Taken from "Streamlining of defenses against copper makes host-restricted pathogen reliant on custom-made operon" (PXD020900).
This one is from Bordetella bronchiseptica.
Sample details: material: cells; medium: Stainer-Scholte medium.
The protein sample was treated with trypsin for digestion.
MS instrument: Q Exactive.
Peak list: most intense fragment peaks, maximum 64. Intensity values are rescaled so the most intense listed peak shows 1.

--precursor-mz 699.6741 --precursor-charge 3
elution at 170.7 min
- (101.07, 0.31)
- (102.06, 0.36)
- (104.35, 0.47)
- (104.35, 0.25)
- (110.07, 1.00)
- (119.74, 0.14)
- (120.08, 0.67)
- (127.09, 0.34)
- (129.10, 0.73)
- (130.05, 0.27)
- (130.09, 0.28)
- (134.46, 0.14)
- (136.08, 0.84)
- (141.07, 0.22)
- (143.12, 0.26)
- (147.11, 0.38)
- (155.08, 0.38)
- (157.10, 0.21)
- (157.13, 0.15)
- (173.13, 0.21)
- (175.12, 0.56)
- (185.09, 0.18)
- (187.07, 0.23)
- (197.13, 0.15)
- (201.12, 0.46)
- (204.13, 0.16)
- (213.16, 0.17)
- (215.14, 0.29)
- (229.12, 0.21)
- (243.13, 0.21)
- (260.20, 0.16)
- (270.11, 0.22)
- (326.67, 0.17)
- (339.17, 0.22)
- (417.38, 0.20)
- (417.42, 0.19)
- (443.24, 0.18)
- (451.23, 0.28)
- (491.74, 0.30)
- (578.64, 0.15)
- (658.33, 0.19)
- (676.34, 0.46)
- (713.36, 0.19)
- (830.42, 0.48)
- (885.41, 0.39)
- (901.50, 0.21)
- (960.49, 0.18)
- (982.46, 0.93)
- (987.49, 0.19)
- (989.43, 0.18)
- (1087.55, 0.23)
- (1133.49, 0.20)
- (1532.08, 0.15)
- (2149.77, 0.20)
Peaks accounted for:
immonium E 102.06
immonium F 120.08
immonium Y 136.08
y1+ 175.12
PGD internal 270.11
y3+ 451.23
y8++ 491.74
b6-H2O+ 658.33
b6+ 676.34
y5+ 713.36
b8+ 830.42
y7+ 885.41
y8+ 982.46
Proposed peptide: RGFEVSPGVGEPGDYVFER, probability 0.90
Modified residues: none; Mass error: +2.0 ppm; Share of listed intensity explained: 36%